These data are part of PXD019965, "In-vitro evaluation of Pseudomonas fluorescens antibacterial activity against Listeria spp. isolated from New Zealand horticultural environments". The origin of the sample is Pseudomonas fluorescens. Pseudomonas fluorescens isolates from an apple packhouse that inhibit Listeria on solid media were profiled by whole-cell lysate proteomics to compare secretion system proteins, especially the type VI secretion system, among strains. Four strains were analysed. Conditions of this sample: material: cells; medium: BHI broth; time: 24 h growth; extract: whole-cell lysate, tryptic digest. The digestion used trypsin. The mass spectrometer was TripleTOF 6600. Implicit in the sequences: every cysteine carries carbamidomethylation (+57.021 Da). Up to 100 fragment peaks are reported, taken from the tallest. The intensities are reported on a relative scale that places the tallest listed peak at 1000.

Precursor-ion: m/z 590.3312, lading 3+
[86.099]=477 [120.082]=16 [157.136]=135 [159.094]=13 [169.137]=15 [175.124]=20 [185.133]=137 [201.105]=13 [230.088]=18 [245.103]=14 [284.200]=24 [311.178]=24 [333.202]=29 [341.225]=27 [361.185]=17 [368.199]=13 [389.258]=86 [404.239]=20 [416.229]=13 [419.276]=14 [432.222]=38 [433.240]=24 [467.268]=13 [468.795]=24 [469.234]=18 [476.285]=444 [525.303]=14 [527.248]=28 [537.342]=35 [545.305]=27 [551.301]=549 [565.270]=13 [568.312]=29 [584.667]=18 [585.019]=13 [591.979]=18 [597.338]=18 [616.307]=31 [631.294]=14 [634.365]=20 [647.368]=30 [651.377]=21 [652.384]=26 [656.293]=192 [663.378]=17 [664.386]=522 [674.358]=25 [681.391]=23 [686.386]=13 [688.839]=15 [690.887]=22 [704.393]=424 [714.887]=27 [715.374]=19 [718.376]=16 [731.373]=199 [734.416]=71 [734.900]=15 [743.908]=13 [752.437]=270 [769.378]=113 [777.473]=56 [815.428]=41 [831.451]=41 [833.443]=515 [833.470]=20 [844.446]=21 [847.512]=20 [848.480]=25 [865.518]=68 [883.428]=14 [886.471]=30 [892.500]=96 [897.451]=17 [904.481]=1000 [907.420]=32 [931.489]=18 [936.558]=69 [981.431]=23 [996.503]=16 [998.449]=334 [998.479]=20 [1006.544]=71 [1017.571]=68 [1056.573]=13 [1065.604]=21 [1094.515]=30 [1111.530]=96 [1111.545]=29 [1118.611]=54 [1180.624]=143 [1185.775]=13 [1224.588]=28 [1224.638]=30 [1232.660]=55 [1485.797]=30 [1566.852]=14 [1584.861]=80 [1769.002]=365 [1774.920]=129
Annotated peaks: 389.26 y3+; 476.29 y4+; 704.39 y6+; 833.44 y7+; 904.48 y8+; 1017.57 y9+; 1118.61 y10+; 1232.66 y11+; 714.89 y13++; 1485.80 y14+; 1584.86 y15+; 185.13 b2+; 284.20 b3+; 341.23 b4+; 537.34 b6+; 651.38 b7+; 752.44 b8+; 865.52 b9+; 936.56 b10+; 1065.60 b11+; 1180.62 b12+; 686.39 y6-H2O+; 815.43 y7-H2O+; 886.47 y8-H2O+; 551.30 y10-NH3++; 734.90 y14-NH3++; 1566.85 y15-H2O+; 634.37 b7-NH3+; 734.42 b8-H2O+; 847.51 b9-H2O+; 848.48 b9-NH3+; 157.14 a2+; 584.67 parent-NH3+++; 1769.00 parent+; 525.30 int PVNTL; 86.10 imm L/I
Best hit: ALVGPVNTLAEDLSTLR (prob. 0.99)
Theoretical neutral mass: 1767.9731 Da
Mass error: -0.7 ppm
Share of listed intensity explained: 65%
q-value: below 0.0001